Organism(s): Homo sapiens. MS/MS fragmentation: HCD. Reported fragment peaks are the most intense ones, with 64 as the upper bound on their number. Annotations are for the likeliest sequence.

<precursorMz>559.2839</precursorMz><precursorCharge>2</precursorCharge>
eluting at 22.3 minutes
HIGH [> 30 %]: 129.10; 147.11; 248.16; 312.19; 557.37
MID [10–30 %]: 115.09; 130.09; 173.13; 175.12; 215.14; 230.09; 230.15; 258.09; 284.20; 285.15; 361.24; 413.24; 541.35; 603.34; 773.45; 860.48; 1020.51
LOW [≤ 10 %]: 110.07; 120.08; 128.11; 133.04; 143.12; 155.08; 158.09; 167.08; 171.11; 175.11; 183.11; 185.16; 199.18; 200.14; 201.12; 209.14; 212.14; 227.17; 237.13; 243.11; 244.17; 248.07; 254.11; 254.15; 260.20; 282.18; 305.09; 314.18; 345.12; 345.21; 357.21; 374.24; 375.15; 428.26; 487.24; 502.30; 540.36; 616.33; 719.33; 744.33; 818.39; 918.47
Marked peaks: 147.11 [y1], 260.20 [y2], 374.24 [y3], 502.30 [y5], 603.34 [y6], 773.45 [y8], 860.48 [y9], 1020.51 [y10], 258.09 [b2], 345.12 [b3], 744.33 [b8], 129.10 [y1-H2O], 130.09 [y1-NH3], 357.21 [y3-NH3], 230.09 [a2], 243.11 [int. GAN], 305.09 [int. C(+57.02)SG], 133.04 [imm. C(cam)]
Rank 1: PC(+57.02)SGLTGANLK
ID confidence: uncertain
Also possible: PC(+57.02)SGLTGANIK, uncertain
Leucine and isoleucine cannot be told apart here.
Precursor neutral mass: 1116.553 Da